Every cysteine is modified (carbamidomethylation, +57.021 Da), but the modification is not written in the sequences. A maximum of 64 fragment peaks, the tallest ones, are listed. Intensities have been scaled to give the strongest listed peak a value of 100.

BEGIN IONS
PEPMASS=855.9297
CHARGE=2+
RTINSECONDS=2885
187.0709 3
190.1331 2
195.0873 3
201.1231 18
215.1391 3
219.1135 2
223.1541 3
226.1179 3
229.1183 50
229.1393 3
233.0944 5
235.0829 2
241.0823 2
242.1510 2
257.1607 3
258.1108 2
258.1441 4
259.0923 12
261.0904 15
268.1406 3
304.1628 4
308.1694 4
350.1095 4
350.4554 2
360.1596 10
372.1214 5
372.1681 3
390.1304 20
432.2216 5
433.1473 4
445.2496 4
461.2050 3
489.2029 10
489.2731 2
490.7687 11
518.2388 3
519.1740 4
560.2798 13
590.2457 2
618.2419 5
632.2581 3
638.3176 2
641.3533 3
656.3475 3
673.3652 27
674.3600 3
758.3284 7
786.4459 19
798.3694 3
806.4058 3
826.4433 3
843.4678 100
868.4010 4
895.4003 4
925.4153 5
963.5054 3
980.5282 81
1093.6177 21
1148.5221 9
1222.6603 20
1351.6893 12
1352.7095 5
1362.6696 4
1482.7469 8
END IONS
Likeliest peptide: VEMEELHGILQQER (confidence 99%)
Mods: none; Theoretical neutral mass: 1709.8407 Da; Bond coverage: 12 of 13; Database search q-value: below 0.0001; From protein: Paraflagellar rod component par4 (LMXM_05_0040, E9AKA8); Location: 115-128; Species: Leishmania mexicana; Observed mass: 1709.845 Da
Assignments: 843.47 (y7), 980.53 (y8), 229.12 (b2), 673.37 (y5), 1093.62 (y9), 1222.66 (y10), 786.45 (y6), 201.12 (a2), 261.09 (internal-EM), 560.28 (y4), 259.09 (internal-EE), 1351.69 (y11), 490.77 (y8++), 489.20 (b4), 360.16 (b3), 1482.75 (y12), 233.09 (internal-EM-CO), 432.22 (y3), 618.24 (b5), 925.42 (b8), 868.40 (b7), 519.17 (internal-EMEE), 304.16 (y2), 806.41 (y13++), 963.51 (y8-NH3), 826.44 (y7-NH3), 195.09 (internal-HG), 461.21 (a4), 656.35 (y5-NH3), 241.08 (internal-EE-H2O), 242.15 (internal-LQ), 258.11 (internal-QE)

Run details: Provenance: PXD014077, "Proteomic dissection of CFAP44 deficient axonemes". The sample originates from Leishmania mexicana MHOM/GT/2001/U1103. The digest was prepared with trypsin. Fragmentation: HCD; instrument: Q Exactive.